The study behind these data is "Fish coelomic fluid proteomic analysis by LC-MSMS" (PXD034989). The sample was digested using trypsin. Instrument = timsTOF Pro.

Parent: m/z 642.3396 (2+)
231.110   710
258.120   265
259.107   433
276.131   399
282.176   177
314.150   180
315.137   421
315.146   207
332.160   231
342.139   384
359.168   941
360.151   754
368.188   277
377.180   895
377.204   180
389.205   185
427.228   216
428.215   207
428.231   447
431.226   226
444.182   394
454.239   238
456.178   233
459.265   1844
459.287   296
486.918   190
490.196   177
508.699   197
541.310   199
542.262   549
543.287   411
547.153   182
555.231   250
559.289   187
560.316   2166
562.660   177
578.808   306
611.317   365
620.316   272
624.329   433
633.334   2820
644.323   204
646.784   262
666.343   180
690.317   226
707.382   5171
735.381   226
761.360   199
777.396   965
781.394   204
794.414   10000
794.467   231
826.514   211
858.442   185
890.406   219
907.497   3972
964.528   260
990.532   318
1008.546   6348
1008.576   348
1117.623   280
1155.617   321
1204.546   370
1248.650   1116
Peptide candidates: {"QFTLSFTGNIR": "99%"}
PTMs: none
Chemical formula: C58H90N16O17
Calculated monoisotopic mass: 1282.6670 Da
Mass error: -1.8 ppm
Explained intensity: 75%
Backbone bonds with an ion: 7 of 10
From protein: Complement factor H (cfh, Q2L4Q6)
Protein positions: 730-740
Neutral mass: 1282.665 Da
Order taken from the database: G8-R11
Ions assigned:
258.12	b2-H2O
259.11	b2-NH3
276.13	b2
359.17	b3-H2O
360.15	b3-NH3
377.18	b3
389.21	y7-NH3(2+)
459.27	y4
543.29	y5-NH3
559.29	b5-H2O
560.32	y5
633.33	prec-H2O(2+)
707.38	y6
777.40	y7-NH3
794.41	y7
907.50	y8
990.53	y9-H2O
1008.55	y9
1155.62	y10